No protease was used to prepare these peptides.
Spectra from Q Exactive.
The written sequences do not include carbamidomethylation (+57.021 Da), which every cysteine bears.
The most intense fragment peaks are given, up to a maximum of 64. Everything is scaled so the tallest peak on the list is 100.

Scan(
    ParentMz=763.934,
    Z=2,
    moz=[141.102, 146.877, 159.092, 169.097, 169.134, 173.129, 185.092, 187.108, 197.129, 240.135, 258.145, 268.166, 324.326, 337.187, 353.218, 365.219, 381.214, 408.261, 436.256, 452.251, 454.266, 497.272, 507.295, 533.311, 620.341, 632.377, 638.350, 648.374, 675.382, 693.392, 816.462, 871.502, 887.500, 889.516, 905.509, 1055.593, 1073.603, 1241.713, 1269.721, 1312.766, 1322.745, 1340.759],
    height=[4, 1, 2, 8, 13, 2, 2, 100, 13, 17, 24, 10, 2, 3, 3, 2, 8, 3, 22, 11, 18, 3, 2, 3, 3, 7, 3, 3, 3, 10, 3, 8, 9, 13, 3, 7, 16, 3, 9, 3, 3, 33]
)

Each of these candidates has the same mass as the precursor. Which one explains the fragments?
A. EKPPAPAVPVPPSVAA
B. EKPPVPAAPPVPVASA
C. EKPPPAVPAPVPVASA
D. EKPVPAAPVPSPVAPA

D

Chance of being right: 99%
Peak labels: y(2)-H2O 169.097, internal PV-CO 169.134, internal PS 185.092, y(2) 187.108, internal PV 197.129, b(2)-H2O 240.135, b(2) 258.145, internal VPA 268.166, b(3)-H2O 337.187, internal PVPA 365.219, internal PVPS 381.214, b(4)-H2O 436.256, internal PSPVA 452.251, b(4) 454.266, b(5)-H2O 533.311, y(7)-H2O 620.341, y(7) 638.350, b(7)-H2O 675.382, b(7) 693.392, y(9)-H2O 816.462, b(9)-H2O 871.502, y(10)-H2O 887.500, b(9) 889.516, y(10) 905.509, b(11)-H2O 1055.593, b(11) 1073.603, b(13) 1269.721, a(14) 1312.766, b(14)-H2O 1322.745, b(14) 1340.759